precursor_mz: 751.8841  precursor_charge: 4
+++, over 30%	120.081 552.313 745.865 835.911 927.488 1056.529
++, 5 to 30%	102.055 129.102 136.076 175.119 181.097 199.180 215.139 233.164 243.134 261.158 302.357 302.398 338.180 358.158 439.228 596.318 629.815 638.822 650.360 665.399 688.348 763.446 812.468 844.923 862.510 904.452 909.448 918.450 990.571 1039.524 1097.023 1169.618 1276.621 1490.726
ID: LTMHLVEEHSVVDPTFIEDFLLTYR
P(correct): 99%
Molecular formula: C138H210N32O41S
Backbone bonds with an ion: 15 of 24
Residues whose order the peaks leave open: L1-T2, M3-L5, V6-V11, P14-T15
Fragment assignments: 102.055: imm(E), 120.081: imm(F), 136.076: imm(Y), 175.119: y_1, 215.139: b_2, 233.164: internal-FI-CO, 243.134: internal-IE, 261.158: internal-FI, 338.180: y_2, 358.158: internal-VEE, 439.228: y_3, 552.313: y_4, 596.318: b_5, 629.815: b_11-H2O++, 638.822: b_11++, 665.399: y_5, 688.348: b_12++, 745.865: b_13++, 812.468: y_6, 835.911: b_15-H2O++, 844.923: b_15++, 918.450: b_16++, 927.488: y_7, 1039.524: b_18++, 1056.529: y_8, 1097.023: b_19++, 1169.618: y_9, 1276.621: b_11, 1490.726: b_13

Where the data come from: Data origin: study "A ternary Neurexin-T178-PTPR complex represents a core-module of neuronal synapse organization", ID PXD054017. Species in the dataset: Mus musculus and Rattus norvegicus. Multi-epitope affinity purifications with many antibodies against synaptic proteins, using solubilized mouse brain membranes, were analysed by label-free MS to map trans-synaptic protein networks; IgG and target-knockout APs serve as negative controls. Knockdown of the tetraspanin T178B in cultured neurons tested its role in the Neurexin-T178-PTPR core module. The protein sample was treated with trypsin for digestion. The fragmentation method was HCD.